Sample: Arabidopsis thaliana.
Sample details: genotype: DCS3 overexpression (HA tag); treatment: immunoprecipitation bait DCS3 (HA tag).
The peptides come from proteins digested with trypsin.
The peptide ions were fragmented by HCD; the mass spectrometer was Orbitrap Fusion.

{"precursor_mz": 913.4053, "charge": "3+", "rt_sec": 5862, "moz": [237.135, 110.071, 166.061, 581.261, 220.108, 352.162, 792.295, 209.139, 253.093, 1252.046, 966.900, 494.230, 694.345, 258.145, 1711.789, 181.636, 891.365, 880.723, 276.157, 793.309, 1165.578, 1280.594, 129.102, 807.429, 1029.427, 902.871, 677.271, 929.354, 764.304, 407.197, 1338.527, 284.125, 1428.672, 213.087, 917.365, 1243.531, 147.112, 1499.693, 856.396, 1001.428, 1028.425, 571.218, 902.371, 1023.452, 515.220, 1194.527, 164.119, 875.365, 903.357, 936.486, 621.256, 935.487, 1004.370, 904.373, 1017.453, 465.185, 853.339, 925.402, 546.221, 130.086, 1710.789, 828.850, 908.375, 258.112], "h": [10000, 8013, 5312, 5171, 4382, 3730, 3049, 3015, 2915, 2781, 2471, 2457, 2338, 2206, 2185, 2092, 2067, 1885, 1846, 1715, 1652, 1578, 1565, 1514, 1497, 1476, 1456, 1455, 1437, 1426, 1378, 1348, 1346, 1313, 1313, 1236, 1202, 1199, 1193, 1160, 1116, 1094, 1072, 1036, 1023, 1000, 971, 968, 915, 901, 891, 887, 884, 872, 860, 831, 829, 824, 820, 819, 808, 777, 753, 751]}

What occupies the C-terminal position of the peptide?
K = lysine.

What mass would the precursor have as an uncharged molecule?
Result 2737.194 Da; calc: (m/z − 1.00728) × 3.

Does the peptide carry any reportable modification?
None to report.

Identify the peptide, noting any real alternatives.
{"VHDYNFDHPDAFDTEQLLSSMEK": "99%"}

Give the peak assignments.
m/z 237.135: b2
m/z 110.071: Imm-H
m/z 581.261: y5
m/z 352.162: b3
m/z 209.139: a2
m/z 253.093: HD internal
m/z 494.230: y4
m/z 694.345: y6
m/z 258.145: y2-H2O
m/z 891.365: b7
m/z 276.157: y2
m/z 1165.578: y10
m/z 1280.594: y11
m/z 129.102: y1-H2O
m/z 807.429: y7
m/z 902.871: b15²⁺+i
m/z 407.197: y3
m/z 284.125: PDA internal
m/z 213.087: PD internal
m/z 147.112: y1
m/z 1028.425: b8
m/z 902.371: b15²⁺
m/z 515.220: b4
m/z 936.486: y8+i
m/z 935.487: y8
m/z 546.221: PDAFD internal
m/z 130.086: y1-NH3
m/z 1710.789: y15
m/z 828.850: b14-H2O²⁺
m/z 258.112: b4²⁺

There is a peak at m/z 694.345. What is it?
The m/z 694.345 peak is y6, meaning the last 6 residues (LSSMEK), charge 1+.

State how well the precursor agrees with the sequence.
Theoretical m/z 913.4061; mass error -0.9 ppm.

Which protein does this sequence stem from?
Uridine kinase-like protein 3 (UKL3, Q8VYB2), residues 93 to 115 (shared; other genes: 4).